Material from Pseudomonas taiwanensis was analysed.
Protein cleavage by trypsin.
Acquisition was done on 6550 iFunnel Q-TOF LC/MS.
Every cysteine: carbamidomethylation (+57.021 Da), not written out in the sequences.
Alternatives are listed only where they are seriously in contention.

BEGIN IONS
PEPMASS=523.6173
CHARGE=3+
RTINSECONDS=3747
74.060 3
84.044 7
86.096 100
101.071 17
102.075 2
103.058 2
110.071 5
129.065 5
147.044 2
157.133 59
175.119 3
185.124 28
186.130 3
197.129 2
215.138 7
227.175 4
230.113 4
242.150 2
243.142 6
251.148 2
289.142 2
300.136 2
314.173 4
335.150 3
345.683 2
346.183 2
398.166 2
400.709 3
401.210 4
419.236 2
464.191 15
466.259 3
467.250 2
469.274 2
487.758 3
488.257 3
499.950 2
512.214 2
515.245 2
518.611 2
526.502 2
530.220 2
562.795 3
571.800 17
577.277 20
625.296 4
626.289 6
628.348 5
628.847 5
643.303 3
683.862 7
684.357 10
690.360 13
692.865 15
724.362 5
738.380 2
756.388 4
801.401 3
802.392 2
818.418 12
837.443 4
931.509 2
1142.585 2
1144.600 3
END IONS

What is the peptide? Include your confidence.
{"ALELPAHLSDLFSR": "99%"}

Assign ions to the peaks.
84.04  immonium E-H2O
86.10  immonium L/I
110.07  immonium H
157.13  a2
175.12  y1
251.15  internal-HL
314.17  b3
419.24  internal-LPAH
487.76  y8(2+)
488.26  y8(2+) 13C
562.80  y10-H2O(2+)
571.80  y10(2+)
628.35  y11(2+)
628.85  y11(2+) 13C
683.86  y12-H2O(2+)
684.36  y12-NH3(2+)
692.87  y12(2+)
724.36  y6
837.44  y7
1142.59  y10

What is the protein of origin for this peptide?
Threonine synthase (ICN73_11875, A0A7L9GLX9), residues 428 to 441 (shared; other genes: 1).

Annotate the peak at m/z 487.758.
The peak at m/z 487.758 is y8(2+): the last 8 residues (HLSDLFSR), charge 2+.